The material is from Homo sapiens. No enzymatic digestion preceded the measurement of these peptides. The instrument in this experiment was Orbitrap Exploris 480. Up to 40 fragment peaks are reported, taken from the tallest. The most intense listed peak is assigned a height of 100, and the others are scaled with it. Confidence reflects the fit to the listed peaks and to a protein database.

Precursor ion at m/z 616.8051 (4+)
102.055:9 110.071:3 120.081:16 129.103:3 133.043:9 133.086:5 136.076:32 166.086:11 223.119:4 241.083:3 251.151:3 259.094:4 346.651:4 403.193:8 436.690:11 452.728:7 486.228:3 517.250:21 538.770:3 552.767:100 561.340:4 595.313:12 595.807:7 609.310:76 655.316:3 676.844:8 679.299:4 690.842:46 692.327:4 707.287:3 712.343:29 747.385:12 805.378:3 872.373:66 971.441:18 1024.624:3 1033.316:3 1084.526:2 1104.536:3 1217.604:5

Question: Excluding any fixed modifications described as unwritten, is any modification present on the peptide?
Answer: Yes, it bears carbamidomethylation on C3 and carbamidomethylation on C15.

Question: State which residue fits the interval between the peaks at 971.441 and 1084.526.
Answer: A difference of 113.085 is observed; it matches leucine or isoleucine (L/I), residue mass 113.084.

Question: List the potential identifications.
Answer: HLC[Carbamidomethyl]GSHLVEALYLVC[Carbamidomethyl]GERGFF
Conf.: very strong

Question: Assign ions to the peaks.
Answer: [(102.06, "imm E"), (110.07, "imm H"), (120.08, "imm F"), (133.04, "imm C(cam)"), (136.08, "imm Y"), (166.09, "y(1)"), (251.15, "b(2)"), (346.65, "b(6)^2"), (403.19, "b(7)^2"), (436.69, "y(7)^2"), (452.73, "b(8)^2"), (486.23, "y(8)^2"), (517.25, "b(9)^2"), (552.77, "b(10)^2"), (609.31, "b(11)^2"), (655.32, "y(5)"), (690.84, "b(12)^2"), (712.34, "y(6)"), (747.39, "b(13)^2"), (805.38, "b(7)"), (872.37, "y(7)"), (971.44, "y(8)"), (1084.53, "y(9)"), (1104.54, "b(10)"), (1217.60, "b(11)")]

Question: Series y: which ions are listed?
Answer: y1, y5, y6, y7, y8 and y9.